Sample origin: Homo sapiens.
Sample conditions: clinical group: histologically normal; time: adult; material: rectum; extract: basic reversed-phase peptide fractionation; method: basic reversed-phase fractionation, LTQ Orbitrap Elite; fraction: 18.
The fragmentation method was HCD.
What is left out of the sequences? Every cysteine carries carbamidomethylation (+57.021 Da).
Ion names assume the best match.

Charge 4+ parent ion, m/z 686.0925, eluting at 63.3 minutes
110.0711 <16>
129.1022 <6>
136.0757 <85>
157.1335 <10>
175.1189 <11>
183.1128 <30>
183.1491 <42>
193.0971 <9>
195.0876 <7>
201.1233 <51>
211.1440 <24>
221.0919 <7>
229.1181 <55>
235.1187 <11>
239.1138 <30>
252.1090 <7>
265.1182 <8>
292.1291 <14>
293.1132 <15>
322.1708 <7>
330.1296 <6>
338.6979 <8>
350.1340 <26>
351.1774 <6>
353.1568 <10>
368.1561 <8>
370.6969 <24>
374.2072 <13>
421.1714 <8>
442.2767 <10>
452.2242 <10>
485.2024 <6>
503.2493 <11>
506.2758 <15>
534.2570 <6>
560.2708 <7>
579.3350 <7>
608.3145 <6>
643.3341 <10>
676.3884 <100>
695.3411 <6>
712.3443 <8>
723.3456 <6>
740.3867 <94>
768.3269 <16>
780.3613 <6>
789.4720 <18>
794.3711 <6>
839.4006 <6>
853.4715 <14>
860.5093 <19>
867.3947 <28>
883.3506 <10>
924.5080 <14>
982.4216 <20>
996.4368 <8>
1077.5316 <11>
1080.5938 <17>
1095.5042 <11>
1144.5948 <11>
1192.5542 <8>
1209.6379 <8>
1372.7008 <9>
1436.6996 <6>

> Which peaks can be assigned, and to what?
110.0711 immonium H, 136.0757 immonium Y, 175.1189 y1+, 201.1233 a2+, 229.1181 b2+, 292.1291 int(GYA), 322.1708 y5++, 338.6979 y6-CH4SO++, 350.1340 int(YEG), 351.1774 int(HNV), 353.1568 int(THN), 370.6969 y6++, 374.2072 int(PIY), 421.1714 int(EGYA), 442.2767 y4-CH4SO+, 452.2242 int(VTHN), 503.2493 int(PIYE), 506.2758 y4+, 560.2708 int(PIYEG), 579.3350 y5-CH4SO+, 643.3341 y5+, 676.3884 y6-CH4SO+, 740.3867 y6+, 789.4720 y7-CH4SO+, 853.4715 y7+, 860.5093 y8-CH4SO+, 924.5080 y8+, 996.4368 b10+, 1080.5938 y10-CH4SO+, 1095.5042 b11+, 1144.5948 y10+, 1192.5542 b12+, 1209.6379 y11-CH4SO+, 1372.7008 y12-CH4SO+, 1436.6996 y12+

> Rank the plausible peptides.
LDSGDGVTHNVPIYEGYALPHAIM[Oxidation]R
ID confidence: firm

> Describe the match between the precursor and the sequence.
The calculated m/z comes out at 686.0893, for an error of +4.7 ppm.